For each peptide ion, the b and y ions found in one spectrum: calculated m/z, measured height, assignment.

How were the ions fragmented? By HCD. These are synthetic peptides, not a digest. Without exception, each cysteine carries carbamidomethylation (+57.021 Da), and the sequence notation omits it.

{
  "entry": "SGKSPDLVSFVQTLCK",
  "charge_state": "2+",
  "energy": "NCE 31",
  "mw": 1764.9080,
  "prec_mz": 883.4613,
  "peaks": [[1493.767, 3, "y13"], [1406.735, 19, "y12"], [1309.682, 3, "y11"], [1245.647, 3, "b12"], [1194.655, 7, "y10"], [1081.571, 13, "y9"], [982.503, 34, "y8"], [895.471, 8, "y7"], [871.452, 4, "b9"], [784.420, 9, "b8"], [748.402, 17, "y6"], [747.387, 3, "y13++"], [730.393, 3, "b14++"], [703.871, 2, "y12++"], [685.352, 9, "b7"], [649.334, 23, "y5"], [572.267, 5, "b6"], [521.275, 21, "y4"], [420.228, 13, "y3"], [360.188, 100, "b4"], [307.143, 46, "y2"], [273.156, 45, "b3"], [147.113, 10, "y1"], [145.061, 2, "b2"]]
}

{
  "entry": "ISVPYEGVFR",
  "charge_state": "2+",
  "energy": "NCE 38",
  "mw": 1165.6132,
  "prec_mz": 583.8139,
  "peaks": [[1053.536, 11, "y9"], [966.504, 7, "y8"], [867.436, 100, "y7"], [770.383, 33, "y6"], [607.320, 28, "y5"], [478.277, 25, "y4"], [434.222, 16, "y7++"], [322.187, 3, "y2"], [201.123, 17, "b2"], [175.119, 10, "y1"]]
}

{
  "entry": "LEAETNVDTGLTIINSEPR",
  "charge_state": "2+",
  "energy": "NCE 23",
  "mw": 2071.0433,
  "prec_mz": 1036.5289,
  "peaks": [[1629.844, 13, "y15"], [1528.797, 13, "y14"], [1470.769, 13, "b14"], [1414.754, 20, "y13"], [1357.685, 7, "b13"], [1315.685, 100, "y12"], [1244.600, 11, "b12"], [1200.658, 31, "y11"], [1143.553, 18, "b11"], [1099.611, 46, "y10"], [1042.589, 13, "y9"], [1030.469, 8, "b10"], [973.447, 15, "b9"], [929.505, 55, "y8"], [915.466, 30, "y17++"], [879.947, 8, "y16++"], [872.400, 24, "b8"], [828.457, 29, "y7"], [815.426, 7, "y15++"], [757.373, 51, "b7"], [715.373, 55, "y6"], [658.304, 13, "b6"], [602.289, 57, "y5"], [544.261, 9, "b5"], [488.246, 14, "y4"], [443.214, 12, "b4"], [401.214, 15, "y3"], [314.171, 7, "b3"], [272.172, 37, "y2"], [243.134, 6, "b2"], [175.119, 2, "y1"]]
}

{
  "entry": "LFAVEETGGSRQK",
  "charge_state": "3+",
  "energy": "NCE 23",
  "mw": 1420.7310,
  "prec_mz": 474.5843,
  "peaks": [[733.395, 2, "y7"], [654.831, 28, "y12++"], [632.347, 2, "y6"], [581.297, 100, "y11++"], [545.778, 14, "y10++"], [496.244, 8, "y9++"], [431.723, 1, "y8++"], [367.201, 1, "y7++"], [332.197, 3, "b3"], [261.160, 13, "b2"]]
}

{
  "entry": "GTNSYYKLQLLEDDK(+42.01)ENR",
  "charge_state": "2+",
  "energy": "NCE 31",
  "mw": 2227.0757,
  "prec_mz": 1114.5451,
  "peaks": [[1705.875, 9, "y13"], [1542.812, 44, "y12"], [1414.717, 100, "y11"], [1301.633, 72, "y10"], [1173.575, 83, "y9"], [1060.491, 84, "y8"], [1055.516, 11, "b9"], [947.406, 52, "y7"], [927.457, 40, "b8"], [853.441, 24, "y13++"], [818.364, 31, "y6"], [771.910, 9, "y12++"], [703.337, 62, "y5"], [686.278, 12, "b6"], [588.310, 55, "y4"], [523.215, 10, "b5"], [418.204, 7, "y3"], [360.151, 21, "b4"], [289.162, 26, "y2"], [175.119, 9, "y1"]]
}

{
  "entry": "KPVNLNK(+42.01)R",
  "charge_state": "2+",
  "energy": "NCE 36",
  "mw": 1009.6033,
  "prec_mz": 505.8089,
  "peaks": [[882.516, 100, "y7"], [785.463, 47, "y6"], [686.394, 67, "y5"], [572.352, 14, "y4"], [459.267, 11, "y3"], [441.761, 18, "y7++"], [345.224, 3, "y2"], [325.223, 4, "b3"], [226.155, 7, "b2"], [175.119, 8, "y1"]]
}

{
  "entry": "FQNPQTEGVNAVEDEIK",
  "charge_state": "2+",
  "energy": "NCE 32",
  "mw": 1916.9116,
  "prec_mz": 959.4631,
  "peaks": [[1642.792, 14, "y15"], [1528.749, 97, "y14"], [1431.696, 9, "y13"], [1414.660, 14, "b13"], [1303.638, 100, "y12"], [1285.617, 8, "b12"], [1202.590, 49, "y11"], [1073.547, 99, "y10"], [1016.526, 14, "y9"], [917.457, 72, "y8"], [803.415, 29, "y7"], [764.878, 62, "y14++"], [732.377, 24, "y6"], [633.309, 46, "y5"], [504.266, 30, "y4"], [390.177, 27, "b3"], [389.239, 14, "y3"], [276.134, 96, "b2"], [260.197, 29, "y2"], [147.113, 28, "y1"]]
}